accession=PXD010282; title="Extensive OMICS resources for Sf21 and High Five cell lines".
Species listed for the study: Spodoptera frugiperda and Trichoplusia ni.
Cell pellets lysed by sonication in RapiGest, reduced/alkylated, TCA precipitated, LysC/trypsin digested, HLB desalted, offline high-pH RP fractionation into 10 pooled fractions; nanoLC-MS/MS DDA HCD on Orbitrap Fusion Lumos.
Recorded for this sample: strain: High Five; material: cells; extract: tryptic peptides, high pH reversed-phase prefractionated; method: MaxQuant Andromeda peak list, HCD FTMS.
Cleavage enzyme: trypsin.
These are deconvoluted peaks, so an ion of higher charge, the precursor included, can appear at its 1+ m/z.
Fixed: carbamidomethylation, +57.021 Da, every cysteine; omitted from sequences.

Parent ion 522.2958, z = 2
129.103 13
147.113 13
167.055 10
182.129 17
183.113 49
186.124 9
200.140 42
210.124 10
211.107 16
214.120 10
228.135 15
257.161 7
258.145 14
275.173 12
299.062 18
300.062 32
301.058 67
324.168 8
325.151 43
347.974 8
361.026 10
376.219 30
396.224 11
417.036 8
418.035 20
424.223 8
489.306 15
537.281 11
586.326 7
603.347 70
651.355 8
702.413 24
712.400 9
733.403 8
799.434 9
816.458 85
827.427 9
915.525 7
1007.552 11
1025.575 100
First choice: QVNVNLTQK
P(correct): 99%
Chemical formula: C44H78N14O15 | Monoisotopic mass: 1042.5771 Da | Intensity explained: 55% | Bonds covered: 8 of 8 | Protein: Inner centromere protein A isoform X1 (LOC113502905, A0A7E5WIE1) | Position in protein: 142-150 | Species: Trichoplusia ni | Neutral mass: 1042.577 Da
What each peak is: 147.113: y1+ +K, 275.173: y2+ +Q, 376.219: y3+ +T, 489.306: y4+ +L, 603.347: y5+ +N, 702.413: y6+ +V, 816.458: y7+ +N, 915.525: y8+ +V, 228.135: b2+ +QV, 129.103: y1-H2O+, 257.161: y2-H2O+, 258.145: y2-NH3+, 586.326: y5-NH3+, 799.434: y7-NH3+, 210.124: b2-H2O+, 211.107: b2-NH3+, 324.168: b3-H2O+, 325.151: b3-NH3+, 424.223: b4-NH3+, 537.281: b5-H2O+, 200.140: a2+, 186.124: int. VN-CO, 214.120: int. VN